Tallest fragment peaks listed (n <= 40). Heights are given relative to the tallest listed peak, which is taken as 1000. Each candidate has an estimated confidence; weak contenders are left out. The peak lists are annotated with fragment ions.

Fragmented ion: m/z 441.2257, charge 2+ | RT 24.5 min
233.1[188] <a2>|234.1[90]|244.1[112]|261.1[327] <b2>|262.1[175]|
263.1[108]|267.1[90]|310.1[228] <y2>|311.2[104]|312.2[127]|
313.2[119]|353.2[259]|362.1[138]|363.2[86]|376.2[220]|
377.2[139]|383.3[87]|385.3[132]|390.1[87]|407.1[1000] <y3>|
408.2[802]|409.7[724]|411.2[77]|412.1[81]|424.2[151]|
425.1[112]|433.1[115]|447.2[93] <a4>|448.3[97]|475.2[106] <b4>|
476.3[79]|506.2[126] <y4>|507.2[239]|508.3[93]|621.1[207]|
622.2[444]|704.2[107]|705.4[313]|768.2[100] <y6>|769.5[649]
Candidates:
  LM[Oxidation]DVPYK, secure, 99%
Mods: oxidation on M2
Elemental formula: C40H64N8O12S
Monoisotopic mass: 880.4364 Da
Precursor error: +0.5 ppm
Protein match: Aldose 1-epimerase (galM, P39840)
Measured neutral mass: 880.437 Da

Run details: Derived from Bacillus subtilis subsp. subtilis NCIB 3610 = ATCC 6051 = DSM 10. Sample details: strain: NCIB 3610; material: pellicle biofilm cells; time: 32 h. Enzyme: trypsin. Precursors were fragmented using HCD. Fragment m/z values are accurate only to about 0.5.